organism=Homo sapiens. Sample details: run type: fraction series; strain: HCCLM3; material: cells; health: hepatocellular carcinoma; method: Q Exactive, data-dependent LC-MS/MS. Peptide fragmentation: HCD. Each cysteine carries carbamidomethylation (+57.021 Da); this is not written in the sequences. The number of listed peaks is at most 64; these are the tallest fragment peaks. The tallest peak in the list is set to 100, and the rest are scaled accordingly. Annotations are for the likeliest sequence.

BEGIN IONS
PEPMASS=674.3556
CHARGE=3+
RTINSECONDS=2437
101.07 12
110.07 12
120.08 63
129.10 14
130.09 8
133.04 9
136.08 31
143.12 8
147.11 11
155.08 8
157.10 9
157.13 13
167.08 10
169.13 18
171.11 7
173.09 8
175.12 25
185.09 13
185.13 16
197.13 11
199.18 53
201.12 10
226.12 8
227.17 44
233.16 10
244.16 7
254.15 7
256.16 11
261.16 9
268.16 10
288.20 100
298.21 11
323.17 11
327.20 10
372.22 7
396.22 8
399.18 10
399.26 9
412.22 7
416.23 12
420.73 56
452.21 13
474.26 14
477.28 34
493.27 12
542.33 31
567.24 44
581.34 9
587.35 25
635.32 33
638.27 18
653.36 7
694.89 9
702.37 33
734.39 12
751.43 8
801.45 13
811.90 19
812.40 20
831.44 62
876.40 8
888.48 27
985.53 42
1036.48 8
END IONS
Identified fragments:
175.12	y1
288.20	y2
474.26	y4
587.35	y5
702.37	y6
801.45	y7
888.48	y8
985.53	y9
493.27	y9^2+
811.90	y15^2+
227.17	b2
298.21	b3
399.26	b4
199.18	a2
323.17	int. PPQ
452.21	int. PPQE
567.24	int. PPQED
638.27	int. PPQEDA
101.07	immonium Q
812.40	y15^2+ iso1
Assignment: ILATPPQEDAPSVDIAN[+0.9840]IR (high, 99%)
Modified residues: deamidation on N17; Formula: C88H145N23O31; Precursor error: -1.3 ppm; Backbone bonds with an ion: 11 of 18; Protein: Transketolase (TKT, P29401); Protein positions: 284-302; Taxon: Homo sapiens; Measured neutral mass: 2020.045 Da; Residues whose order the peaks leave open: P5-A10, A16-N17